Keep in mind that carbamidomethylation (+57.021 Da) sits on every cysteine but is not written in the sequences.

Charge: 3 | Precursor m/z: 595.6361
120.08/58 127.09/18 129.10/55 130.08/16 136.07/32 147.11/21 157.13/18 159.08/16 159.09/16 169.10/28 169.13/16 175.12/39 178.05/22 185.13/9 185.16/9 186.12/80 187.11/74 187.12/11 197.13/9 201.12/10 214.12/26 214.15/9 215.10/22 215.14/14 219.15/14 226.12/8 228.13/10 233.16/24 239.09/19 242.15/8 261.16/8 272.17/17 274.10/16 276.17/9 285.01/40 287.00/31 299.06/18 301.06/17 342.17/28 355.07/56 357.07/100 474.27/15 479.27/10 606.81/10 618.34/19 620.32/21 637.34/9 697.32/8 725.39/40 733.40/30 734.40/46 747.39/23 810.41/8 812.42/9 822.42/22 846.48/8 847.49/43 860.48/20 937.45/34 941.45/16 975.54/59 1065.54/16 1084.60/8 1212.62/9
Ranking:
1) TGDTVVFKDGQYWIR (99%)
Chemical formula: C82H121N21O24
Calculated mass: 1783.8893 Da
Bonds covered: 8 of 14
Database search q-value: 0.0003
Taxon: Homo sapiens
Residues the ladder does not order: T1-G2, T4-V6, G10-Q11, Y12-I14
Interpreted peaks:
120.08/58[imm F] 127.09/18[?] 129.10/55[?] 130.08/16[?] 136.07/32[imm Y] 147.11/21[?] 157.13/18[?] 159.08/16[b2] 159.09/16[imm W] 169.10/28[?] 169.13/16[?] 175.12/39[y1] 178.05/22[?] 185.13/9[?] 185.16/9[?] 186.12/80[?] 187.11/74[?] 187.12/11[?] 197.13/9[?] 201.12/10[?] 214.12/26[?] 214.15/9[?] 215.10/22[?] 215.14/14[?] 219.15/14[?] 226.12/8[?] 228.13/10[?] 233.16/24[?] 239.09/19[?] 242.15/8[?] 261.16/8[?] 272.17/17[?] 274.10/16[b3] 276.17/9[?] 285.01/40[?] 287.00/31[?] 299.06/18[?] 301.06/17[?] 342.17/28[?] 355.07/56[?] 357.07/100[?] 474.27/15[?] 479.27/10[?] 606.81/10[y9 2+] 618.34/19[?] 620.32/21[y4-NH3] 637.34/9[y4] 697.32/8[?] 725.39/40[?] 733.40/30[?] 734.40/46[?] 747.39/23[y12-H2O 2+] 810.41/8[?] 812.42/9[?] 822.42/22[y6] 846.48/8[?] 847.49/43[?] 860.48/20[?] 937.45/34[y7] 941.45/16[?] 975.54/59[?] 1065.54/16[y8] 1084.60/8[?] 1212.62/9[y9]

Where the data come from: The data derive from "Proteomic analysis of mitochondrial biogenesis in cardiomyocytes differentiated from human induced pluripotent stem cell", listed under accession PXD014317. Species in the dataset: Homo sapiens and Mus musculus. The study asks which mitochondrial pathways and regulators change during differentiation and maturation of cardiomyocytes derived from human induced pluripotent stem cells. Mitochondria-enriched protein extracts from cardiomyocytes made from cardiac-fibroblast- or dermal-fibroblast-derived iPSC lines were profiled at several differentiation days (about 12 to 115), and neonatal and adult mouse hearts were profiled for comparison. Recorded for this sample: material: iPSC-derived cardiomyocytes; time: day 115 of differentiation; extract: mitochondria-enriched protein extract. The enzyme used for digestion was trypsin. Tandem mass spectra were obtained on Q Exactive.